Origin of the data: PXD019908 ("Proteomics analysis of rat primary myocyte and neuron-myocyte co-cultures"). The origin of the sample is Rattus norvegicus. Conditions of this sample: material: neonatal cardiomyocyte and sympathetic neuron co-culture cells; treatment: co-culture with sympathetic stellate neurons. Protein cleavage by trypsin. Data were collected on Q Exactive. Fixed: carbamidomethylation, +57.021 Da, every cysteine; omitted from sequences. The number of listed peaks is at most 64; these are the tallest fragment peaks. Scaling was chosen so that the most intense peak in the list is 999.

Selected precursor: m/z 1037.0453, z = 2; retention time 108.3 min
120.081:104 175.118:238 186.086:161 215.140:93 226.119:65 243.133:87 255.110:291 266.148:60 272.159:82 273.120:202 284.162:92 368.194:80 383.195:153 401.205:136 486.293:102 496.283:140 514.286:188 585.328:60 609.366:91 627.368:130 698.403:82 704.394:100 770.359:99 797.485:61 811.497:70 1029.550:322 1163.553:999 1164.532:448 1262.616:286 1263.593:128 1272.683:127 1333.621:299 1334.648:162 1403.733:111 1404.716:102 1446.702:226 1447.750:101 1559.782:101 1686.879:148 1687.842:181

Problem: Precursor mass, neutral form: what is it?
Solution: Computed: 2072.076 Da. Method: (m/z − 1.00728) × 2.

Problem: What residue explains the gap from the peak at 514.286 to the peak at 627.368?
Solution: Delta = 113.082; match: leucine or isoleucine (L/I) (residue mass 113.084).

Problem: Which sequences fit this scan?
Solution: EITGLLLAVPSCDISLTDR
Posterior probability: 99%
Next best: none close

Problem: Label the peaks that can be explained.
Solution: 1163.553 (y10), 1333.621 (y12), 1262.616 (y11), 175.118 (y1), 1446.702 (y13), 273.120 (y2-NH3), 514.286 (b5), 383.195 (b4-H2O), 496.283 (b5-H2O), 401.205 (b4), 627.368 (b6), 486.293 (a5), 1559.782 (y14), 704.394 (y6), 215.140 (a2), 284.162 (internal VPS), 609.366 (b6-H2O), 243.133 (b2), 272.159 (internal ITG), 811.497 (b8), 266.148 (internal VPS-H2O)

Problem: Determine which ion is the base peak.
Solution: m/z 1163.553 is y10: the last 10 residues (PSCDISLTDR), charge 1+.

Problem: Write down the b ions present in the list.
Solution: b2, b4, b5, b6 and b8.